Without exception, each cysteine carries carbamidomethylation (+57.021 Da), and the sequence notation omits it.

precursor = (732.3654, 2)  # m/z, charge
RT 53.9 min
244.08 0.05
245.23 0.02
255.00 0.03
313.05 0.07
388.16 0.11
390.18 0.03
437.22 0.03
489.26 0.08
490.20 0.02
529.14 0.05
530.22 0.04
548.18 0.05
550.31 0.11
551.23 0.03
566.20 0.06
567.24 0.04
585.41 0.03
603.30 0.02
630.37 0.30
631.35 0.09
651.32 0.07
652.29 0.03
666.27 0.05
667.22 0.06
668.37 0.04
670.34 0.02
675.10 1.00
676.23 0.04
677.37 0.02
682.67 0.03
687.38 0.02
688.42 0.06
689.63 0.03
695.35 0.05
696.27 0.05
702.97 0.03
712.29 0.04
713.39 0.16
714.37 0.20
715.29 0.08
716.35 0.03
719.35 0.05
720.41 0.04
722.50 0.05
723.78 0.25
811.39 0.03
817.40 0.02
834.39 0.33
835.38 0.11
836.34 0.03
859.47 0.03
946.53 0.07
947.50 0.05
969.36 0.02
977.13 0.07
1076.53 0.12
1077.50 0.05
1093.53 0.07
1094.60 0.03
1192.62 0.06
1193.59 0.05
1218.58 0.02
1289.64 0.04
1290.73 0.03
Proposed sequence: DRVFSNDIEAAAR, 99%
Modified residues: none | Monoisotopic mass: 1462.7165 Da | Share of listed intensity explained: 54% | Bond coverage: 11 of 12 | Source protein: Histidine ammonia-lyase (hutH, A0A7V9Z9Q0) | Observed mass: 1462.716 Da | Order not fixed by the main ion series: none
Fragment ions:
388.16: y4
630.37: y6
859.47: y8
946.53: y9
1093.53: y10
1192.62: y11
675.10: y12 2+
719.35: b6
834.39: b7
947.50: b8
1076.53: b9
1218.58: b11
1289.64: b12
817.40: b7-NH3
244.08: a2
631.35: y6 isotope
835.38: b7 isotope
1077.50: b9 isotope
1094.60: y10 isotope
1193.59: y11 isotope
1290.73: b12 isotope

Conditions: In terms of species, the sample is from Thermaerobacillus caldiproteolyticus. Recorded for this sample: strain: 1A02591; material: culture supernatant (secretome); medium: casein medium (0.3% casein, 0.2% yeast extract, artificial seawater, pH 7.5); time: 12 h growth at 55°C; extract: TCA/acetone precipitated proteins, trypsin digest; genome: JAEILW000000000. Proteolytic enzyme: trypsin. Peptides were fragmented with CID and the spectra were recorded on LTQ Orbitrap Elite. Expect fragment mass errors of up to 0.5 m/z.